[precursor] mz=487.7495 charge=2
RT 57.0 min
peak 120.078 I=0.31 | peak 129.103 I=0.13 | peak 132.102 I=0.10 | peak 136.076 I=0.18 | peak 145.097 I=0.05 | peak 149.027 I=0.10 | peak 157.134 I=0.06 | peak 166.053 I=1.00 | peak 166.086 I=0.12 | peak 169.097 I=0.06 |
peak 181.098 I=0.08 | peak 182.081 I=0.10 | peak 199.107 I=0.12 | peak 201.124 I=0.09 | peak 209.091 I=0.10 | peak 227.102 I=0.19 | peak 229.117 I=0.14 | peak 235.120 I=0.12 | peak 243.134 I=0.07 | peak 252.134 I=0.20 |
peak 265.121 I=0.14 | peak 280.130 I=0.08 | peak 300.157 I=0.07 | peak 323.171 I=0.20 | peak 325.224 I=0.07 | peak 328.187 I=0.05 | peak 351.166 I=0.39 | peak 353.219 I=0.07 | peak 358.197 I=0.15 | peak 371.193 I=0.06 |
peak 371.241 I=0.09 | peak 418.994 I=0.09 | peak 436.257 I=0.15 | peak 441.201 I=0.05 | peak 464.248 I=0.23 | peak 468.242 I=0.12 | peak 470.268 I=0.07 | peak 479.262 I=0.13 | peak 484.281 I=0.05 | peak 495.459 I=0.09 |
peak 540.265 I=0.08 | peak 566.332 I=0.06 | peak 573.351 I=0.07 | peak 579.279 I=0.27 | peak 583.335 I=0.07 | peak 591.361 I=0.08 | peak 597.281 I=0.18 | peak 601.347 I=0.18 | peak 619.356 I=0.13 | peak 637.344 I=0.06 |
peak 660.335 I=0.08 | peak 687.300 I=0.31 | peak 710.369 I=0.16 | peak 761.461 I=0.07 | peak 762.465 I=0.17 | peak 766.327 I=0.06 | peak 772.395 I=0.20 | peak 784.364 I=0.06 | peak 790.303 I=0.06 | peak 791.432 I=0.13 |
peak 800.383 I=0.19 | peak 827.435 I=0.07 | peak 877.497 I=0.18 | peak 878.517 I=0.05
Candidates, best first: {"PALADELVM[+15.9949]": "very high"}
Formula: C42H71N9O15S | Theoretical neutral mass: 973.4790 Da | Precursor error: +5.5 ppm | Intensity explained: 28% | Bonds covered: 6 of 8 | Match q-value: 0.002 | Protein match: Meiosis inhibitor protein 1 (MEI1, Q5TIA1) | Order taken from the database: P1-A2, L3-A4
Ion assignments: 166.053 -> y1; 169.097 -> b2; 201.124 -> y2-CH4SO; 265.121 -> y2; 300.157 -> internal LAD; 325.224 -> a4; 353.219 -> b4; 371.193 -> internal ALAD; 468.242 -> b5; 579.279 -> b6-H2O; 597.281 -> b6; 710.369 -> b7; 791.432 -> b8-H2O

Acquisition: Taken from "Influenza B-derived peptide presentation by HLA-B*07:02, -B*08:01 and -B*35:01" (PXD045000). Sample from Homo sapiens. Recorded for this sample: strain: C1R.B*35:01; material: B-lymphoblastoid cells; genotype: transfected with HLA-B*35:01; treatment: uninfected; extract: HLA class I peptides immunopurified with W6/32 antibody; fraction: pool 7. The samples were not digested with a protease. Data acquired on Q Exactive.